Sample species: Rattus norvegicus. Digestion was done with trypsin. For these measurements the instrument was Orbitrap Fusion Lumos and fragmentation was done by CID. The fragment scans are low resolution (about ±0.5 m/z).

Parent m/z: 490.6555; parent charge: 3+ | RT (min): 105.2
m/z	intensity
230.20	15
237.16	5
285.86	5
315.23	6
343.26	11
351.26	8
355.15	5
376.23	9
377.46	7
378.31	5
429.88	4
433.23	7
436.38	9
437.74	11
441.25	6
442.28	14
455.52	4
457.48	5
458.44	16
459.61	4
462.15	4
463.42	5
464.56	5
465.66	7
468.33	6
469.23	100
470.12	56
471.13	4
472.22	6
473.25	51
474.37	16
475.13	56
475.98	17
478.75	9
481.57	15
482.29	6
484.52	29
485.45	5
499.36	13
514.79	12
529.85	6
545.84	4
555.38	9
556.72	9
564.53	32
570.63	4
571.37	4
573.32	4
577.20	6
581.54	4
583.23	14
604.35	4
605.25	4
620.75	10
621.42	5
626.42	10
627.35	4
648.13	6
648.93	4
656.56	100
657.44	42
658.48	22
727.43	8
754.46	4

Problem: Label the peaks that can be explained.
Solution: y2 (473.25); y9²⁺ (564.53); y7²⁺ (458.44); y2 isotope (474.37); b2 (442.28); b8²⁺ (499.36); y8²⁺ (514.79); b1 (343.26); b4 (626.42); b3 (555.38); y1 (376.23); b5 (727.43); b4 isotope (627.35)

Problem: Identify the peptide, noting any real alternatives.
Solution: (+229.16)-IVIATGGRPK(+229.16)
Assignment confidence: almost certain, 99%
Competing matches: n/a

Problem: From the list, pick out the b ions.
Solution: b1, b2, b3, b4, b5 and b8.

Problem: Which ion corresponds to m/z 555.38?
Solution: m/z: 555.38 | Ion: b3 | Description: the first 3 residues (IVI), charge 1+

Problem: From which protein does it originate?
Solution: Thioredoxin reductase 2, mitochondrial (Txnrd2, Q9Z0J5), residues 186 to 195.